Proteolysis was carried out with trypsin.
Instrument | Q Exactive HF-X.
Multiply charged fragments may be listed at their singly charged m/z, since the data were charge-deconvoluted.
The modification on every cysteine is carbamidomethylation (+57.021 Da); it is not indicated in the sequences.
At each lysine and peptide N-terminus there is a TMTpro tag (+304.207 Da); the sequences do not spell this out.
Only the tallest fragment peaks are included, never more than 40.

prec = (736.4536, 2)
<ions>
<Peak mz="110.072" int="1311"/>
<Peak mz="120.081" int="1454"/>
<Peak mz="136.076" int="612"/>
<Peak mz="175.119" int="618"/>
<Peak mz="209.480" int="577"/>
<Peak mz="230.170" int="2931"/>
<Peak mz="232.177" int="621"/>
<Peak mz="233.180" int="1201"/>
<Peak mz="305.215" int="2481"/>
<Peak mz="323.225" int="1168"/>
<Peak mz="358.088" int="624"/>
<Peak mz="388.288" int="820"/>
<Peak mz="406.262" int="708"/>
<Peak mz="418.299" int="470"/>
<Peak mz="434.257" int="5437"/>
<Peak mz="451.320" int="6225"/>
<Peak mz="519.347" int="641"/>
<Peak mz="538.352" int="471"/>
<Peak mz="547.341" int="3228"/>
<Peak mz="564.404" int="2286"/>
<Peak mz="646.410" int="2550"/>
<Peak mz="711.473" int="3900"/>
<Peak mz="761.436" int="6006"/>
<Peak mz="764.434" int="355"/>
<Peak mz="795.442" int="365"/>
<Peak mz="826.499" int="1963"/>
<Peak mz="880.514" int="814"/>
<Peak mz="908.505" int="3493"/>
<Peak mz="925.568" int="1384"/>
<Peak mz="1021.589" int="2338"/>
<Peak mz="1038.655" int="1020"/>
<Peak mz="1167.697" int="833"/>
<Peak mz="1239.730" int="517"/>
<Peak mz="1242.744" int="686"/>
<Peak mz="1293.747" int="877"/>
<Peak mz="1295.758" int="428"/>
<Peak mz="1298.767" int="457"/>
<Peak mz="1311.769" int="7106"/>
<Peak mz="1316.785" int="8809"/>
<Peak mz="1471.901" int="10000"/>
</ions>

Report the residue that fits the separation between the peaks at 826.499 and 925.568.
A gap of 99.069 fits valine (V), residue mass 99.068.

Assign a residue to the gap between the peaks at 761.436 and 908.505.
The step is 147.069; phenylalanine (F) has residue mass 147.068 and matches it.

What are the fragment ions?
120.081 -> imm(F), 305.215 -> whole tag, 406.262 -> a1, 434.257 -> b1, 451.320 -> y1, 519.347 -> a2, 547.341 -> b2, 564.404 -> y2, 646.410 -> b3, 711.473 -> y3, 761.436 -> b4, 826.499 -> y4, 880.514 -> a5, 908.505 -> b5, 925.568 -> y5, 1021.589 -> b6, 1038.655 -> y6, 1471.901 -> prec

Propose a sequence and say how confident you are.
EIVDFLK
Reliability: 99%

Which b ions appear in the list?
b1, b2, b3, b4, b5 and b6.